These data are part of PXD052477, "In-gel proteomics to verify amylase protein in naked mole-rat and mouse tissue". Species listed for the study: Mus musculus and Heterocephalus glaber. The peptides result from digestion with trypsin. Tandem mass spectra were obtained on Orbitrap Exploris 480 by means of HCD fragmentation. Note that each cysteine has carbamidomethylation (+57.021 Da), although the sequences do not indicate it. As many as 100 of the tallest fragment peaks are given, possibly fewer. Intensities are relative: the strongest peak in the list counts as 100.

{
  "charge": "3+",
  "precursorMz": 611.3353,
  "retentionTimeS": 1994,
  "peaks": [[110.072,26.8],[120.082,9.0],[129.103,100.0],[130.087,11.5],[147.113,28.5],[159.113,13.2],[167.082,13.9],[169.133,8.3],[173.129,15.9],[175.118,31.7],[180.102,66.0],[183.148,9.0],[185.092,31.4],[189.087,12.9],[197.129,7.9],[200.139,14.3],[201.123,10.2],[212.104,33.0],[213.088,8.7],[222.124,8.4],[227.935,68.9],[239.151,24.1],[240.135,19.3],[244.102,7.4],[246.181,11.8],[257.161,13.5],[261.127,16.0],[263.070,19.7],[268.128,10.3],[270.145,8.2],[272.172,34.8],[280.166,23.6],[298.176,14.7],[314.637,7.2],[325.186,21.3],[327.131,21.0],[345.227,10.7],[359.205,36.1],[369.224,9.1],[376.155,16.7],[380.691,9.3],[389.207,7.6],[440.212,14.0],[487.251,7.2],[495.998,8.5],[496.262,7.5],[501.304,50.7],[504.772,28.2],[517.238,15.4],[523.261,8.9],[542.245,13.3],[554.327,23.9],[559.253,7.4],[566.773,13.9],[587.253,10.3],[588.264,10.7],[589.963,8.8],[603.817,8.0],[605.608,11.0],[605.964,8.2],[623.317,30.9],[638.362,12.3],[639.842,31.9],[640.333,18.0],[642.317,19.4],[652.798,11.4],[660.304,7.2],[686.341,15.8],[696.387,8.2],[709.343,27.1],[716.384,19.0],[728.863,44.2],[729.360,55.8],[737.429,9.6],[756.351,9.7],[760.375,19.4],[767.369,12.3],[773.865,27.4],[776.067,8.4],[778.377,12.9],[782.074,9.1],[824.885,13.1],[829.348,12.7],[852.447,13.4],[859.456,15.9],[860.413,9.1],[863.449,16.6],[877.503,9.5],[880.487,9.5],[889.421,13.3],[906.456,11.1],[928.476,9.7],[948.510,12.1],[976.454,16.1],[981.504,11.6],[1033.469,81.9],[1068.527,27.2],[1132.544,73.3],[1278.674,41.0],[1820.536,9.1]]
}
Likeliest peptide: KQPSLPLSEDVHPSVAK (prob. 0.99)
Elemental formula: C81H134N22O26; Theoretical neutral mass: 1830.9840 Da; Mass error: +0.1 ppm; Residues whose order the peaks leave open: K1-Q2, P3-S4, P6-L7, P13-S14, V15-A16
Ions assigned: 147.113 y1+, 159.113 y3++, 501.304 y5+, 638.362 y6+, 737.429 y7+, 369.224 y7++, 852.447 y8+, 981.504 y9+, 1068.527 y10+, 1278.674 y12+, 639.842 y12++, 696.387 y13++, 257.161 b2+, 554.327 b5+, 129.103 y1-H2O+, 130.087 y1-NH3+, 200.139 y2-H2O+, 201.123 y2-NH3+, 239.151 b2-H2O+, 240.135 b2-NH3+, 110.072 H immonium
Another precursor seems to contribute: IM[Oxidation]DPNIVGSEHYDVAR (3+), giving 175.118 y1+, 261.127 b2+, 345.227 y3+, 376.155 b3+, 587.253 b5+, 623.317 y5+, 760.375 y6+, 889.421 y7+, 976.454 y8+, 1033.469 y9+, 1132.544 y10+